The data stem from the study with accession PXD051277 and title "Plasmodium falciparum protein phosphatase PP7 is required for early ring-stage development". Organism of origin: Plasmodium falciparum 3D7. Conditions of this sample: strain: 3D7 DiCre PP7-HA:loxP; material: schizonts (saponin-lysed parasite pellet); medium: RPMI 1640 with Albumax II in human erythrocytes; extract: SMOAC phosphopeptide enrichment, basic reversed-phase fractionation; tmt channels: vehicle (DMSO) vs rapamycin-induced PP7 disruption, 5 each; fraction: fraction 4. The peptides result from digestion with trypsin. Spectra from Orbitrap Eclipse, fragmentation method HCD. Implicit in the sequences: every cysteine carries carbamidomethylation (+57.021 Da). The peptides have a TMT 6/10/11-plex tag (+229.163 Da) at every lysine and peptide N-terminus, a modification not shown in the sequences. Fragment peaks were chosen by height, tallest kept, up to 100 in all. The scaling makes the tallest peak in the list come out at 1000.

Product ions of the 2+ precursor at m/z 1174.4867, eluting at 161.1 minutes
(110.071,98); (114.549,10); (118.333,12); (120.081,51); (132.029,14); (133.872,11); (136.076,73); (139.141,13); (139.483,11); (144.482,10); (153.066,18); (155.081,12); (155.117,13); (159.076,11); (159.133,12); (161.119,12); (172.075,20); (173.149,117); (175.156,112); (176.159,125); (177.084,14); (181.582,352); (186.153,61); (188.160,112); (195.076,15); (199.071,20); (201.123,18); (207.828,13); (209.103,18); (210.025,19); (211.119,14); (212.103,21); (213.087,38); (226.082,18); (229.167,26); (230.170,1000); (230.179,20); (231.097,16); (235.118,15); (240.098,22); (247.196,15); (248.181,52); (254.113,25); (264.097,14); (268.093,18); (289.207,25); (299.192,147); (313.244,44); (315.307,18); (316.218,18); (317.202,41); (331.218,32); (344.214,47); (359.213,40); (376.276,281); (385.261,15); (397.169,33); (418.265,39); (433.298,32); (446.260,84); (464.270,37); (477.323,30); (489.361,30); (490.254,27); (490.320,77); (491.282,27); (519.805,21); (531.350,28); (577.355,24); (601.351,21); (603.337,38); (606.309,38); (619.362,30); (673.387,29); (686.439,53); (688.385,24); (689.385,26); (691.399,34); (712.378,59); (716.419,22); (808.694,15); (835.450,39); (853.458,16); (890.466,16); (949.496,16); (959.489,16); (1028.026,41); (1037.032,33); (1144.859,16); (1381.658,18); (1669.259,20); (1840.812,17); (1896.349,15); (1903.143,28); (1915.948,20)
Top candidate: SFINS(+79.97)ES(+79.97)FNFS(+79.97)ENK
Certainty: highly likely, 95%
Elemental formula: C89[13C]8H147N20[15N]2O39P3
Error: -1.2 ppm
Cleavages seen: 7 of 13
Protein's organism: Plasmodium falciparum
Neutral mass: 2346.959 Da
Order not fixed by the main ion series: S5-S11
Fragment ions: 376.28 = y1 | 490.32 = y2 | 619.36 = y3 | 317.20 = b1 | 464.27 = b2 | 577.36 = b3 | 691.40 = b4 | 601.35 = y3-H2O | 688.39 = y4-H3PO4 | 835.45 = y5-H3PO4 | 949.50 = y6-H3PO4 | 446.26 = b2-H2O | 673.39 = b4-H2O | 289.21 = a1 | 120.08 = F immonium | 230.17 = tag ion